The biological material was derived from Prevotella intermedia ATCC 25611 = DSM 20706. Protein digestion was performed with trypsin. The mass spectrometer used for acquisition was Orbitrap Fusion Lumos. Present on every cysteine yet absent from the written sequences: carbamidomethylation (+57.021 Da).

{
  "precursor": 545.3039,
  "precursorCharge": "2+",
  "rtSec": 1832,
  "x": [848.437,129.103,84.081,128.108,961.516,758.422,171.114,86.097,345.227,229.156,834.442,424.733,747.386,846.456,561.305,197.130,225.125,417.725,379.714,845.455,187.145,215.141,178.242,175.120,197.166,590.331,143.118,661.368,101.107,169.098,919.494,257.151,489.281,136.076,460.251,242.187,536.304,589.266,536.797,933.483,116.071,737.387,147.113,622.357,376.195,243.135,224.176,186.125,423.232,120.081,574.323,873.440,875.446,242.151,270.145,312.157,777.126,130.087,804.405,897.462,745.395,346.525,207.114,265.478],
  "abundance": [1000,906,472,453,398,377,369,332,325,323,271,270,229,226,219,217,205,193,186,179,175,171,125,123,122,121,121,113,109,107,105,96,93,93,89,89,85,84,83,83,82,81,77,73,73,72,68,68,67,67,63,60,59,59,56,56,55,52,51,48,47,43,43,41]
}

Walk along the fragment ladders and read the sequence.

At charge 2+, a precursor m/z of 545.3039 gives a neutral mass of 1088.593 Da.

From the C-terminus, the y series, with water plus one proton (19.018) as its origin:
y1 175.120: +156.102 = R
y3 345.227: +170.107 = a gap consistent with A + V, or G + L/I
y4 460.251: +115.024 = possibly D
y5 561.305: +101.054 = T
y6 747.386: +186.081 = W
y7 848.437: +101.051 = T
y8 961.516: +113.079 = L/I
Taking the last y ion from MH+ leaves 128.08 = K

The b series goes from the N-terminus, and its starting value is a proton (1.007):
b2 242.187: +241.180 = a gap consistent with K + L/I
b 745.395: +503.208 = an open gap
Step from the last b ion to MH+ less water: 326.19 = an open gap

From these steps alone: KLTWT{115.024}{170.107}R. Read L as L or I.

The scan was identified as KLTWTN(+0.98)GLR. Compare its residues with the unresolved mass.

Gap 115.024 -> N(+0.98) (115.027)
Gap 170.107 -> GL (170.106)
Whole peptide: calculated 1088.598 Da, measured 1088.593.

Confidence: 99%
Marked peaks: {"84.081": "immonium K-NH3", "86.097": "immonium L/I", "101.107": "a1+", "175.120": "y1+", "224.176": "b2-H2O+", "242.187": "b2+", "345.227": "y3+", "460.251": "y4+", "536.304": "precursor-H2O++", "536.797": "precursor-NH3++", "561.305": "y5+", "745.395": "b6+", "747.386": "y6+", "848.437": "y7+", "961.516": "y8+"}